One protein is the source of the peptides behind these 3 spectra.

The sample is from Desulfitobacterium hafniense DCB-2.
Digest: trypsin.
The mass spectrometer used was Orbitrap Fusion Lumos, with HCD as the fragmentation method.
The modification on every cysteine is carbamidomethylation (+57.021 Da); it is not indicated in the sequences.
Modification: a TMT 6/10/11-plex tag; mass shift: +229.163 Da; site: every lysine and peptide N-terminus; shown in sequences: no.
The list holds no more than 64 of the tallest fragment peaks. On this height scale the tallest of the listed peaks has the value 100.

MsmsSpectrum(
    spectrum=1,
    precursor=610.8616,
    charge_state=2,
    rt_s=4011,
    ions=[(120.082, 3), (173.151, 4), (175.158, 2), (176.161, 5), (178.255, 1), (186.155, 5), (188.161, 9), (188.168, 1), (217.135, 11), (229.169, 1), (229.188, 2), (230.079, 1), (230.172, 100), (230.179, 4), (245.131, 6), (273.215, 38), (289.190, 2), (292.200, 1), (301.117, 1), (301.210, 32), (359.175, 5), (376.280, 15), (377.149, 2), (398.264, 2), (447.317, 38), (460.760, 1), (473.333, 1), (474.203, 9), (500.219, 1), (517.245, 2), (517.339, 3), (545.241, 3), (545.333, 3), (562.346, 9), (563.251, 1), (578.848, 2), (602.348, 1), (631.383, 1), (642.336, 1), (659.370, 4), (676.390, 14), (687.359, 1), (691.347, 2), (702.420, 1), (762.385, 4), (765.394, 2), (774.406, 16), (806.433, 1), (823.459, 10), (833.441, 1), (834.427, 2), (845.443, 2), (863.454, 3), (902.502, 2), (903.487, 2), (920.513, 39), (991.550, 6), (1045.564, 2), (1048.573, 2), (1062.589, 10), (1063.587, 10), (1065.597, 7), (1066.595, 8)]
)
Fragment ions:
120.082 immonium F
217.135 internal-PF-CO
230.079 internal-ND
230.172 tag ion
245.131 internal-PF
273.215 a1
301.117 internal-NDA
301.210 b1
359.175 internal-PFN
376.280 y1
377.149 internal-FND
398.264 b2
447.317 y2
460.760 y6^2+
474.203 internal-PFND
517.339 a3
545.241 internal-PFNDA
545.333 b3
562.346 y3
602.348 precursor-NH3^2+
676.390 y4
774.406 b5
806.433 y5-NH3
823.459 y5
845.443 b6
902.502 y6-H2O
903.487 y6-NH3
920.513 y6
Putative IDs:
#1 APFNDAK 0.99

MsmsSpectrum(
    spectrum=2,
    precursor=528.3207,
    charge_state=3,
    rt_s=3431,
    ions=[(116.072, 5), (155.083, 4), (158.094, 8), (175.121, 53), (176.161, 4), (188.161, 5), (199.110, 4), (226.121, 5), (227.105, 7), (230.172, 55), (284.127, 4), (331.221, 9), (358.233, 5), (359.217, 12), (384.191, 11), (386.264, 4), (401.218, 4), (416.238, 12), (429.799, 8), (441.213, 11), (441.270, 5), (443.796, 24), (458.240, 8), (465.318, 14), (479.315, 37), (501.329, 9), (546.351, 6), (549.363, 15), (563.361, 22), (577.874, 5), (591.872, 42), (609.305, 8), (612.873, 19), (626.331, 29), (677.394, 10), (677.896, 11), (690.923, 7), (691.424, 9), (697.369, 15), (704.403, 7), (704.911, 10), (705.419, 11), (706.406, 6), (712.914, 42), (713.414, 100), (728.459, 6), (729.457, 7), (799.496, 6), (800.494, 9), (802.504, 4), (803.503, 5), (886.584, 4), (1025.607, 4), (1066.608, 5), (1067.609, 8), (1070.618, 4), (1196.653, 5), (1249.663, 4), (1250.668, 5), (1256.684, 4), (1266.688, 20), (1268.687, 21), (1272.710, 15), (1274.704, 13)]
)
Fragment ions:
155.083 internal-GP
158.094 y1-NH3
175.121 y1
199.110 internal-PE-CO
226.121 internal-PAG
227.105 internal-PE
230.172 tag ion
284.127 internal-GPE
331.221 a1
359.217 b1
384.191 y3-NH3
401.218 y3
416.238 b2
441.213 y4-NH3
443.796 b4^2+
458.240 y4
479.315 b5^2+
501.329 a3
563.361 b7^2+
591.872 b8^2+
609.305 y6-NH3
612.873 y10^2+
626.331 y6
697.369 y7
886.584 b4
Putative IDs:
#1 EGIKAPAGPER 0.99

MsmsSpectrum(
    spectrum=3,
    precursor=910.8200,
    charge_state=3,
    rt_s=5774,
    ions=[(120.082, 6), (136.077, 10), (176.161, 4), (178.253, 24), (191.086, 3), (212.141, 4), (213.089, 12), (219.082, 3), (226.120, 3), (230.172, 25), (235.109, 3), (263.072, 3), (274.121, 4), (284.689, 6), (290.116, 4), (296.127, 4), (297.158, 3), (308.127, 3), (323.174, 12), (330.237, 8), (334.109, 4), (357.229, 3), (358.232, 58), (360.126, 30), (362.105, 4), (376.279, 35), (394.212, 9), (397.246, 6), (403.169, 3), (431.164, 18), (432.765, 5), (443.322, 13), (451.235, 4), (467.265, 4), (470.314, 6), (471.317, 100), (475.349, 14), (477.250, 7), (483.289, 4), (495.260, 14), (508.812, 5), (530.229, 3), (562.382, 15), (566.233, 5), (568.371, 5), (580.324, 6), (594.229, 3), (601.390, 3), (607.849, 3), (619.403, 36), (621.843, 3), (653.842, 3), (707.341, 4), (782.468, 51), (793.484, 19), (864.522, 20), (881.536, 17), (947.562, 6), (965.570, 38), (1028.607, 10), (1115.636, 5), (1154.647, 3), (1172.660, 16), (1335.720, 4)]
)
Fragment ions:
120.082 immonium F
136.077 immonium Y
191.086 internal-M[+15.9949]A-CO
213.089 internal-PD
219.082 internal-M[+15.9949]A
226.120 internal-PQ
230.172 tag ion
235.109 internal-AY
263.072 internal-DM[+15.9949]
290.116 internal-YGS-H2O
297.158 internal-PQA
308.127 internal-YGS
323.174 internal-PPQ
330.237 a1
334.109 internal-DM[+15.9949]A
358.232 b1
360.126 internal-PDM[+15.9949]
376.279 y1
394.212 internal-PPQA
431.164 internal-PDM[+15.9949]A
443.322 a2
471.317 b2
475.349 y2
495.260 internal-PPQAT
562.382 y3
568.371 b3
594.229 internal-PDM[+15.9949]AY
601.390 y4-H2O
619.403 y4
782.468 y5
793.484 b5
864.522 b6
881.536 y6
947.562 b7-H2O
965.570 b7
1028.607 y7
1115.636 y8
1154.647 y9-H2O
1172.660 y9
1335.720 y10
Putative IDs:
#1 QIPPQATPDM[+15.9949]AYGSFVYGSVK 0.99

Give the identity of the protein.
4-phytase (Dhaf_0453, B8G1Z7).

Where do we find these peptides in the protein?
QIPPQATPDMAYGSFVYGSVK (134-154), APFNDAK (298-304), EGIKAPAGPER (464-474).

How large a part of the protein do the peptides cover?
7% of the protein: 39 of 526 residues.